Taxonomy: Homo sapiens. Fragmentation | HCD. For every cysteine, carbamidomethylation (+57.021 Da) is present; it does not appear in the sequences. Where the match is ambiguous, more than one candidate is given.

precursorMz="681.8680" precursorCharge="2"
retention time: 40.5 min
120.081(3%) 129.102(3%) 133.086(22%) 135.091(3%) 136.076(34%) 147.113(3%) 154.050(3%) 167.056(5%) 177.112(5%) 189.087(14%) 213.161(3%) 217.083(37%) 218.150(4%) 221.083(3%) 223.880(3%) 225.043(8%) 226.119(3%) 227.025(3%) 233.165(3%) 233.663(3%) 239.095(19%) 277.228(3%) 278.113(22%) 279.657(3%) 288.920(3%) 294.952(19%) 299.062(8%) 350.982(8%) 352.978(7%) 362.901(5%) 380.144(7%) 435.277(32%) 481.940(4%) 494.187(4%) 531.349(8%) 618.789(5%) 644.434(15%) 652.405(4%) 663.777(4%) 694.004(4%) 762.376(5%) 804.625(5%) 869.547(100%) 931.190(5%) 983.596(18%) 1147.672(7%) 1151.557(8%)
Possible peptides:
* SEYNPQLSLLAK [0.99]
Molecular formula: C61H99N15O20
Calculated mass: 1361.7191 Da
Precursor mass error: +1.7 ppm
Backbone bonds with an ion: 7 of 11
From protein: Mothers against decapentaplegic homolog 9 (SMAD9, O15198)
Protein's organism: Homo sapiens
Observed mass: 1361.721 Da
Residues the ladder does not order: S1-E2, P5-Q6, S8-L10
Peak labels: y1-H2O 129.102; immonium Y 136.076; y1 147.113; a2 189.087; b2 217.083; y2 218.150; int PQ 226.119; int YN 278.113; b3 380.144; y8(2+) 435.277; b4 494.187; y5 531.349; y6 644.434; int PQLSLL 652.405; y8 869.547; y9 983.596